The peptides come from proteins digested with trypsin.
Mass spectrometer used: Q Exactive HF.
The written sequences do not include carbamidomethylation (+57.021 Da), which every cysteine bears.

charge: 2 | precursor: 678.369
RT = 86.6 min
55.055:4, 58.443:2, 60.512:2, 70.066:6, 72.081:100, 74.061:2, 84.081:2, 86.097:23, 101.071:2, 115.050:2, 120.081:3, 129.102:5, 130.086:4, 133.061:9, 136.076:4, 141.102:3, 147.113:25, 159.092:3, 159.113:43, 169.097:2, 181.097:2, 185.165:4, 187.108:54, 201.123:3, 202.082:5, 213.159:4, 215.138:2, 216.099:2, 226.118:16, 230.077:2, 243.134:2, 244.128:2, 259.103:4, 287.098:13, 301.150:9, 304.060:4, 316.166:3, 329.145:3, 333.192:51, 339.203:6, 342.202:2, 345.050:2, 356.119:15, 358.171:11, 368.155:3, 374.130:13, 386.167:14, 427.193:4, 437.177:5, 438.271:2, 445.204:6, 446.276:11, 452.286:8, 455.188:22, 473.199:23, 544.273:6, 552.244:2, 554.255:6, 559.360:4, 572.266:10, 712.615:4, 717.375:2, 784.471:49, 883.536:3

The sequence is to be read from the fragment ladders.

Since the precursor at m/z 678.369 has charge 2+, its neutral mass is 1354.723 Da.

The y-ion series, read from the C-terminus, with a start of 19.018 (water plus a proton):
y1 147.113: +128.095 = K
y2 333.192: +186.079 = W
y3 446.276: +113.084 = L/I
y4 559.360: +113.084 = L/I
y6 784.471: +225.111 = perhaps P + Q (order unknown)
y7 883.536: +99.065 = V
Difference between MH+ and the last y ion: 472.19 = a stretch that the mass alone does not identify

b series, read from the N-terminus, starting from a proton (1.007):
b2 187.108: +186.101 = perhaps S + V (order unknown)
b3 244.128: +57.020 = G
b4 301.150: +57.022 = G
b5 358.171: +57.021 = G
b6 473.199: +115.028 = D
b7 572.266: +99.067 = V

Partial sequence: {186.101}GGGDV{225.111}LLWK. I and L are not distinguished.

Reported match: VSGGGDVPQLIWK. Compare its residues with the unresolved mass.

VS weighs 186.100, for the gap of 186.101.
PQ weighs 225.111, for the gap of 225.111.
Peptide mass: 1354.725 Da (calculated).

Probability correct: 99%
Fragment assignments:
72.081,V immonium
187.108,b2
333.192,y2
784.471,y6
159.113,a2
147.113,y1
86.097,L/I immonium
473.199,b6
455.188,b6-H2O
226.118,b3-H2O
287.098,GGGD internal
446.276,y3
358.171,b5
572.266,b7
301.150,b4
452.286,PQLI internal
445.204,a6
339.203,PQL internal
544.273,a7
70.066,P immonium
554.255,b7-H2O
202.082,SGG internal
129.102,y1-H2O
130.086,y1-NH3
559.360,y4
259.103,SGGG internal
159.092,W immonium
316.166,y2-NH3
883.536,y7
329.145,GGDV internal
169.097,b2-H2O
244.128,b3
438.271,VPQL internal
84.081,K-NH3 immonium
230.077,GGD internal
115.050,GG internal
101.071,Q immonium